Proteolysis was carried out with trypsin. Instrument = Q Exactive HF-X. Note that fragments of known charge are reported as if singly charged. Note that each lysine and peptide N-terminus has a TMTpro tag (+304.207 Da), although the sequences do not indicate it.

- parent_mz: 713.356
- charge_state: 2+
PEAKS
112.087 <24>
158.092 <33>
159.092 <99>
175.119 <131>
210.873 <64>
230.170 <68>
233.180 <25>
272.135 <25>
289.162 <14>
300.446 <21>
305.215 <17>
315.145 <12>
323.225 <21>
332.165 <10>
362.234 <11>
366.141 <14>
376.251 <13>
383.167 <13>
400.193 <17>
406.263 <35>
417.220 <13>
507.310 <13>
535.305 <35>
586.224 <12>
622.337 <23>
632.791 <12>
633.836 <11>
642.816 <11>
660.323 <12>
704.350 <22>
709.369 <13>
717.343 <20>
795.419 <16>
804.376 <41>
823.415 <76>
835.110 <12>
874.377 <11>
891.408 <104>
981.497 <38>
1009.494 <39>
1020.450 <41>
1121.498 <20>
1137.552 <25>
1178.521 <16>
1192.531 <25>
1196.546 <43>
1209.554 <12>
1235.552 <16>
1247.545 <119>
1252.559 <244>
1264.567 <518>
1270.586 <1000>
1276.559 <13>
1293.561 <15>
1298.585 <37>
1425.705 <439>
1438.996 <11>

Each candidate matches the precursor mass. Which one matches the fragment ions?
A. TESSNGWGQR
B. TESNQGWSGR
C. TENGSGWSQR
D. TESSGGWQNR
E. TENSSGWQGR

Option D.

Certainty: 0.99
Marked peaks:
| m/z | ion |
|---|---|
| 1425.71 | precursor |
| 175.12 | y1 |
| 891.41 | y8 |
| 159.09 | imm(W) |
| 823.42 | b6 |
| 804.38 | y7 |
| 1020.45 | y9 |
| 1009.49 | b7 |
| 981.50 | a7 |
| 406.26 | b1 |
| 535.31 | b2 |
| 158.09 | y1-NH3 |
| 272.14 | y2-NH3 |
| 1137.55 | b8 |
| 112.09 | imm(R-NH3) |
| 622.34 | b3 |
| 704.35 | precursor-H2O++ |
| 717.34 | y6 |
| 400.19 | y3-NH3 |
| 305.22 | tag ion |
| 795.42 | a6 |
| 289.16 | y2 |
| 709.37 | b4 |
| 507.31 | a2 |
| 417.22 | y3 |
| 660.32 | y5 |
| 874.38 | y8-NH3 |